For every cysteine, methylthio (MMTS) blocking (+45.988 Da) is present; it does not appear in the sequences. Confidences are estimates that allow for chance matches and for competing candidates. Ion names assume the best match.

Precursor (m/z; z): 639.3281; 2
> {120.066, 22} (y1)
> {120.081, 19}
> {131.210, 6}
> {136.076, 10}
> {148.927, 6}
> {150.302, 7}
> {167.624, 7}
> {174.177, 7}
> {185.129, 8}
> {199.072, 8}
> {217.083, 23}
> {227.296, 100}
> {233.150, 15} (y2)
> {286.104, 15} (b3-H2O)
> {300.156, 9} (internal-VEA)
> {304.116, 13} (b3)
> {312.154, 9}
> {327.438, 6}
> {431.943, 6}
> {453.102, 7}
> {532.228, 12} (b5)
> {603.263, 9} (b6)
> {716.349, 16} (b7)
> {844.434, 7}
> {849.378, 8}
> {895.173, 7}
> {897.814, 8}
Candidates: {"SSEVEALISEIT": 0.99}
Error: +1.4 ppm
Intensity explained: 30%
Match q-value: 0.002
Precursor neutral mass: 1276.642 Da
Peptide ends: one end was not made by the enzyme
Order not fixed by the main ion series: S1-E3, V4-E5, I8-E10

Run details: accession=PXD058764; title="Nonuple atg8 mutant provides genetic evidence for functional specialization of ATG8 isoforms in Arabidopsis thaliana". Organism(s): Arabidopsis thaliana. Experimental condition: strain: Col-0; material: seedlings, 7-day-old; extract: streptavidin pull-down of biotinylated proteins, on-bead trypsin digest. enzyme=trypsin. Mass spectrometer: Orbitrap Exploris 480. Fragmentation method: HCD.